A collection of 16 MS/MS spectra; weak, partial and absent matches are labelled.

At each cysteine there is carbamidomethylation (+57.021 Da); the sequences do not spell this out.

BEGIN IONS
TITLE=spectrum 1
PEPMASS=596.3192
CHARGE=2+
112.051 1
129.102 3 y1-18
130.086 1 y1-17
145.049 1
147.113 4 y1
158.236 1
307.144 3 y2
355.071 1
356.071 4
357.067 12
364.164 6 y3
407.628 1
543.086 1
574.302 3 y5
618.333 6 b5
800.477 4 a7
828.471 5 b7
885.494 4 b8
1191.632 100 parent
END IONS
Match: IRQGYPIGCK (0.90)
Intensity explained: 86%
Cleavages seen: 4 of 9
Protein match: Large ribosomal subunit protein uL5 (rplE, P62401)
Taxon: Escherichia coli

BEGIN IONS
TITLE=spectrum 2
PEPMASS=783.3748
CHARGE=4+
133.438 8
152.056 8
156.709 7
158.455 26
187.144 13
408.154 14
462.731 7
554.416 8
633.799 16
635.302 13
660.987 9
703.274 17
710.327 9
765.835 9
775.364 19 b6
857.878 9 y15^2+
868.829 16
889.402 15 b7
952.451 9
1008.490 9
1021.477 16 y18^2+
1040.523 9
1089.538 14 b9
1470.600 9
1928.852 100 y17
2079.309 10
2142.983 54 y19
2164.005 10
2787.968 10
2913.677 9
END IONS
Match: KQEPYENVTLDVEEQHQGSVM(ox)QALGER (0.60)

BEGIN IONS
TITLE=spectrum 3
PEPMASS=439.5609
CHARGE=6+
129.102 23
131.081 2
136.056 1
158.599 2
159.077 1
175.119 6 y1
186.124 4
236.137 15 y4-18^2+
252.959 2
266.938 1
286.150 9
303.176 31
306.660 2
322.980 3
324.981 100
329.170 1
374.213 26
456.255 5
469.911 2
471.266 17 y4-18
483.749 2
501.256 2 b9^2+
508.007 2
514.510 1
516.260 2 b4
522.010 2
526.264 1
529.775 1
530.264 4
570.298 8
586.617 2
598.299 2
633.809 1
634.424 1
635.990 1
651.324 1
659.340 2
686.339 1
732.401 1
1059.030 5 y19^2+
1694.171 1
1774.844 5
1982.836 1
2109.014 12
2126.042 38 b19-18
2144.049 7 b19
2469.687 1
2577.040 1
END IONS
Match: KSYHTKGQAM(ox)DFHIEGIALSNIR (0.60)

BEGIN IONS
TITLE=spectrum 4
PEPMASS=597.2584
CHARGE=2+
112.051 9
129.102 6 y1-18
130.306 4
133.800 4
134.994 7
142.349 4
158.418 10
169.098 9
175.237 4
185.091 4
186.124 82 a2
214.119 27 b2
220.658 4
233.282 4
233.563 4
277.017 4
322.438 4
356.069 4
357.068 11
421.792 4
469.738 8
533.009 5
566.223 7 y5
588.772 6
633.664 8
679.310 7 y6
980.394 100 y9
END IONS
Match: NVDGEIDCSGK (0.90)
Intensity explained: 65%
Cleavages seen: 3 of 10
Protein match: Probable phosphatase YcdX (ycdX, Q8X9J6)
Taxon: Escherichia coli

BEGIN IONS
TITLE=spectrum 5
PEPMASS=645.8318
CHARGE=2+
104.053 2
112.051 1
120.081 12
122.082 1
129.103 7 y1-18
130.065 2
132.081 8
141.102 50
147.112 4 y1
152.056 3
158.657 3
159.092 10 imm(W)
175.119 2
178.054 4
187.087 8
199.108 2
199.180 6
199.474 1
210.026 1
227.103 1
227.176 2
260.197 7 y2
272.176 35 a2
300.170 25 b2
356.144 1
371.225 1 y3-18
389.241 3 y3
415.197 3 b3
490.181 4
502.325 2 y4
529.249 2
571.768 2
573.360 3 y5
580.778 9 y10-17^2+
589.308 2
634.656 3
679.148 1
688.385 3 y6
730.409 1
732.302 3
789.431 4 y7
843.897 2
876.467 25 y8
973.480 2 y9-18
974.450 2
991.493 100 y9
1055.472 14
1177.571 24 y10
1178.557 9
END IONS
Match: IWDSTDALELK (0.99)
Intensity explained: 63%
Cleavages seen: 10 of 10
Protein match: Dihydrolipoyl dehydrogenase (lpdA, P0A9P2)
Taxon: Escherichia coli

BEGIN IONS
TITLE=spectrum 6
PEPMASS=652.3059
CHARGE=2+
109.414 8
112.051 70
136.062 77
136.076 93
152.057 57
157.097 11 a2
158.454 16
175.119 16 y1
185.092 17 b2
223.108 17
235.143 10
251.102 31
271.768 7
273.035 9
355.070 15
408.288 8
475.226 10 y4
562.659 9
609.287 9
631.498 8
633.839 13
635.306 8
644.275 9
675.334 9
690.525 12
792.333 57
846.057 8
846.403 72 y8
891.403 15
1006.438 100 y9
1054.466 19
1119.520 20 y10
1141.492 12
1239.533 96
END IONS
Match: SPICGNSIGQDR (0.99)
Intensity explained: 26%
Cleavages seen: 5 of 11
Protein match: Oligoribonuclease (orn, Q8XDP0)
Taxon: Escherichia coli

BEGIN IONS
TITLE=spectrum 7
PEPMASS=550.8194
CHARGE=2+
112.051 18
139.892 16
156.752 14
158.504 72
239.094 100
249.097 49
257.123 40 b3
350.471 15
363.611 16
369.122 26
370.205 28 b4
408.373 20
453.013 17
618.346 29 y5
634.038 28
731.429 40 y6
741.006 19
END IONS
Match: AANIIVKDEK (0.90)
Intensity explained: 25%
Cleavages seen: 3 of 9
Protein match: Fumarate reductase subunit C (frdC, P0A8Q2)
Taxon: Escherichia coli

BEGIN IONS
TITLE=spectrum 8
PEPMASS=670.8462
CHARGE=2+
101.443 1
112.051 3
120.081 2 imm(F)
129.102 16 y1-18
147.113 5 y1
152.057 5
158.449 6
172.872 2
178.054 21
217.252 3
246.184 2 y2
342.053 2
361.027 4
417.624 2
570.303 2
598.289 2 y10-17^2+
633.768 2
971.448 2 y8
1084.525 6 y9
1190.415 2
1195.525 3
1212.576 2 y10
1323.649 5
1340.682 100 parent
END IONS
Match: KQIDEYGNFVK (0.90)
Intensity explained: 69%
Cleavages seen: 5 of 10
Protein match: Aspartate--tRNA ligase (aspS, Q8XCI7)
Taxon: Escherichia coli

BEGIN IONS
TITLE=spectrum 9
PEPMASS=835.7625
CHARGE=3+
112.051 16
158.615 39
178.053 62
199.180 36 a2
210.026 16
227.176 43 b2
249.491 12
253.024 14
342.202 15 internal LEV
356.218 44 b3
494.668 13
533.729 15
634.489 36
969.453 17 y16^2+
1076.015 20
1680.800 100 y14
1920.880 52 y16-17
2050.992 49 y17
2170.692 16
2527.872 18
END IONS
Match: ILEVLQEPDNHHVSAEDLYKR (0.90)
Intensity explained: 56%
Cleavages seen: 5 of 20
Protein match: Ferric uptake regulation protein (fur, P0A9B1)
Taxon: Escherichia coli

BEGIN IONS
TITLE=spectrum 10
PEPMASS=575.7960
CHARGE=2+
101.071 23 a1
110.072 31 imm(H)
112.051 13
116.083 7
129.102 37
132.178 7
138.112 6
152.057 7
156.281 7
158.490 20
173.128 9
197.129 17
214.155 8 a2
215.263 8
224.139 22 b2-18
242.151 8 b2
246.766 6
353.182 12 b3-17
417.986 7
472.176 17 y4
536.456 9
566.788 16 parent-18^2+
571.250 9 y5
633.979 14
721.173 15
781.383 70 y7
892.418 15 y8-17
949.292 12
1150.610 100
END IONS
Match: QLQPLVNHDS (0.90)
Intensity explained: 44%
Cleavages seen: 4 of 9
Protein match: Thioesterase 1/protease 1/lysophospholipase L1 (tesA, P0ADA1)
Taxon: Escherichia coli

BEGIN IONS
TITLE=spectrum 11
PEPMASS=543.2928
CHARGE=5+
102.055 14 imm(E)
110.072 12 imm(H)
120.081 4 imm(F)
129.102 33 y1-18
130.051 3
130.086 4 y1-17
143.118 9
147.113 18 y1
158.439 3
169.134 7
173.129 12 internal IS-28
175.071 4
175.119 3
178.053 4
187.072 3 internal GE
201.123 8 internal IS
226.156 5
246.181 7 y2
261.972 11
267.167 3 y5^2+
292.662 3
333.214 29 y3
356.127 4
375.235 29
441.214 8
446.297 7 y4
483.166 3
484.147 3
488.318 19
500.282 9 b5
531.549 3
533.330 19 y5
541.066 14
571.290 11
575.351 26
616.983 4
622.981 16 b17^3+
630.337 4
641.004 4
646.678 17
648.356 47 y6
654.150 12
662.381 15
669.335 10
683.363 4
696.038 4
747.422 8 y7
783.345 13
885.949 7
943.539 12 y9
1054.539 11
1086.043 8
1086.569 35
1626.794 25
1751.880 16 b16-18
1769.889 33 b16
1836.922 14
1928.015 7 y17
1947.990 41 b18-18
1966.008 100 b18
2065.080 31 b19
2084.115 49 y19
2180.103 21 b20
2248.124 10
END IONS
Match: KISNGEGVERVFQTHSPVVDSISVK (0.99)
Intensity explained: 61%
Cleavages seen: 12 of 24
Protein match: Large ribosomal subunit protein bL19 (rplS, P0A7K8)
Taxon: Escherichia coli

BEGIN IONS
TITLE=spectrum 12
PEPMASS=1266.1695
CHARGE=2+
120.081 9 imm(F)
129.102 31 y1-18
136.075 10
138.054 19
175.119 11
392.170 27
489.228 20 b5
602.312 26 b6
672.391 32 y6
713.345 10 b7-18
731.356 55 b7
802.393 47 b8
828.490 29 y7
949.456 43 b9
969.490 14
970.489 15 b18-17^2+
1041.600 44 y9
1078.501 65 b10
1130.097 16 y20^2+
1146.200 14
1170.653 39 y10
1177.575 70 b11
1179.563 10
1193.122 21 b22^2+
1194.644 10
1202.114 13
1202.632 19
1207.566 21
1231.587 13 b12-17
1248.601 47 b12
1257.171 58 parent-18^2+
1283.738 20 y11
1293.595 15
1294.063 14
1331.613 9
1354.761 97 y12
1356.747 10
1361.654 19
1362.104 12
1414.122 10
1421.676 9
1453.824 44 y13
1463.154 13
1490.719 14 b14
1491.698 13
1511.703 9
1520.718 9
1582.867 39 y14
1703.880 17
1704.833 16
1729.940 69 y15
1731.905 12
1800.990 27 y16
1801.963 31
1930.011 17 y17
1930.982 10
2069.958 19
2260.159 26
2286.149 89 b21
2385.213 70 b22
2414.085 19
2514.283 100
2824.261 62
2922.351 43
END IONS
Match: SGKSELEAFEVALENVRPTVEVK (0.99)
Intensity explained: 64%
Cleavages seen: 15 of 22
Protein match: Small ribosomal subunit protein uS7 (rpsG, P66607)
Taxon: Escherichia coli

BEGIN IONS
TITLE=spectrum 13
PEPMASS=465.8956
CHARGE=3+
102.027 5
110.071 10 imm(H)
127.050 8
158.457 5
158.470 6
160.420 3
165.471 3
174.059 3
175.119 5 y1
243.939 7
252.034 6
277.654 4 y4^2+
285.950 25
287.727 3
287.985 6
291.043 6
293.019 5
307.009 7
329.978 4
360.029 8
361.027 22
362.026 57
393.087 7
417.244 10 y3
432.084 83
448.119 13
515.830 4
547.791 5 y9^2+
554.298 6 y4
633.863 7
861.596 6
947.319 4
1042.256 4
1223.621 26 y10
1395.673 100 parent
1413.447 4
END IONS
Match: GDEARANQHLER (0.90)
Intensity explained: 34%
Cleavages seen: 5 of 11
Protein match: Protein HemY (hemY, P0ACB9)
Taxon: Escherichia coli

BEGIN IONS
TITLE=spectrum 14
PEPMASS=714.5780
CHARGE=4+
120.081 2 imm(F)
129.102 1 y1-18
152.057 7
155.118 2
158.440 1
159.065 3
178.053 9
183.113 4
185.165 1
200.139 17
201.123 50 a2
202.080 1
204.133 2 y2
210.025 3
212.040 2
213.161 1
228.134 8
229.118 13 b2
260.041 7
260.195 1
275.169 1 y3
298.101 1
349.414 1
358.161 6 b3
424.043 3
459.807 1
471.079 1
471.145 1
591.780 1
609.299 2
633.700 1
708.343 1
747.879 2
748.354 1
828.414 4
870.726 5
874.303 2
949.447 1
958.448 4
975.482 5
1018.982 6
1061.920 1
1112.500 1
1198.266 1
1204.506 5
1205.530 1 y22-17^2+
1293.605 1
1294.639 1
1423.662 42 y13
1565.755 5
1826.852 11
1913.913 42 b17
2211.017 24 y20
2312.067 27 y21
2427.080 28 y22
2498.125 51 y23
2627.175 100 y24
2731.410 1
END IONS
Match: DIEADTPARYNADPDRLFESSGCAGK (0.90)
Intensity explained: 74%
Cleavages seen: 9 of 25
Protein match: Quinone-dependent D-lactate dehydrogenase (dld, P06149)
Taxon: Escherichia coli

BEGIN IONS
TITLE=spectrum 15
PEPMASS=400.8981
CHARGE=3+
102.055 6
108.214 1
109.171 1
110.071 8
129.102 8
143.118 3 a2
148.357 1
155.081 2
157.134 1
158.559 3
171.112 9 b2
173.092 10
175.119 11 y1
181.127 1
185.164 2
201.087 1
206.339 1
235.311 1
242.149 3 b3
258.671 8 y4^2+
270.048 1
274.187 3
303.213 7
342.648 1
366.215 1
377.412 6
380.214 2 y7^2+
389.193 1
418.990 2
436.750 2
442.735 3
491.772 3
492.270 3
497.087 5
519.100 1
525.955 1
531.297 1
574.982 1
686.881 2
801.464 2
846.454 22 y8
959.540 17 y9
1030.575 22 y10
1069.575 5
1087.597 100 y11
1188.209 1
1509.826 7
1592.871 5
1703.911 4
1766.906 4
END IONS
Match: LGALSAGDKGRR (0.99)
Intensity explained: 62%
Cleavages seen: 7 of 11
Protein match: Farnesyl diphosphate synthase (ispA, P22939)
Taxon: Escherichia coli

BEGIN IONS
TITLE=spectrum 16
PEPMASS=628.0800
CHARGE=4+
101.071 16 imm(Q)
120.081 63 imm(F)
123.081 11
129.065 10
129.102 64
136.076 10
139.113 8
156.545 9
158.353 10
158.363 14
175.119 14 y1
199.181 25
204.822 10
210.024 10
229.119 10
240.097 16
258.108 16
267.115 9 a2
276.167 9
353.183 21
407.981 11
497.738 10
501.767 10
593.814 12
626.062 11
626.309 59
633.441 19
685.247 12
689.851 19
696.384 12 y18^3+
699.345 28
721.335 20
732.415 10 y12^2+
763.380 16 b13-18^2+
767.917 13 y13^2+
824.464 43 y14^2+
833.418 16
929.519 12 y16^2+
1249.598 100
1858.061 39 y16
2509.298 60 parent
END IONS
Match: M(ox)FQDNPLLAQLKQQLHSQTPR (0.90)
Intensity explained: 35%
Cleavages seen: 6 of 20
Protein match: Exoribonuclease 2 (rnb, Q8X7D6)
Taxon: Escherichia coli

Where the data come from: Organism of origin: Escherichia coli. Digestion protease: trypsin. Spectrometer: Q Exactive Plus. Fragment peaks have been charge-reduced to 1+ wherever their charge could be determined.